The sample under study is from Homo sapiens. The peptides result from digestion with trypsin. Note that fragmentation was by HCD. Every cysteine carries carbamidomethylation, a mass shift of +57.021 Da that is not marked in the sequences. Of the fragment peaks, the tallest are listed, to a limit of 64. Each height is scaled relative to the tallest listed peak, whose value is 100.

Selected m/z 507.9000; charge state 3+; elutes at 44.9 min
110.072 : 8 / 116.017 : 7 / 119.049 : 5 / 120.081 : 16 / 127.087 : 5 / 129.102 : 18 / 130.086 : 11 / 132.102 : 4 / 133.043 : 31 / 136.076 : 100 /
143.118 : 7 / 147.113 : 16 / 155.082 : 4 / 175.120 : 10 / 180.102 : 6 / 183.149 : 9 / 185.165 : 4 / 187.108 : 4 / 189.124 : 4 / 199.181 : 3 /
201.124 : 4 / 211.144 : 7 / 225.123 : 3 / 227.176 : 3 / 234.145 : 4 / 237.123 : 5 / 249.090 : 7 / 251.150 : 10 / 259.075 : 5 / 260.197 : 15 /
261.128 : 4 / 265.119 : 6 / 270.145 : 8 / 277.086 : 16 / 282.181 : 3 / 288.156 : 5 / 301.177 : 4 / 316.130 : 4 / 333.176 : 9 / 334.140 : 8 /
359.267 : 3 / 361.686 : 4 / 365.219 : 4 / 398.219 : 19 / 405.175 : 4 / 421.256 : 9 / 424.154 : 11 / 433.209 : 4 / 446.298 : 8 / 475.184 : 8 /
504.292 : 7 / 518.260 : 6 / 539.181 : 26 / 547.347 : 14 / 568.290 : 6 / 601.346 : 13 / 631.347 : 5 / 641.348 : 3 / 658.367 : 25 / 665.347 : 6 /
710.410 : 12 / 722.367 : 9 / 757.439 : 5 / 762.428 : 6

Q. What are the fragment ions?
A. y1 +K 147.113, y2 +L 260.197, y3 +V 359.267, y4 +S 446.298, y5 +T 547.347, y6 +Y 710.410, b2 +M[+15.9949]E 277.086, b3 +F 424.154, b4 +D 539.181, y1-H2O 129.102, y1-NH3 130.086, b2-H2O 259.075, b4-CH4SO 475.184, a2 249.090, internal SV 187.108, internal YT-CO 237.123, internal YT 265.119, internal TSV-H2O 270.145, internal TSV 288.156, F immonium 120.081, C(cam) immonium 133.043, Y immonium 136.076

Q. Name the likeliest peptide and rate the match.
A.
  M[+15.9949]EFDICYTSVLK	90%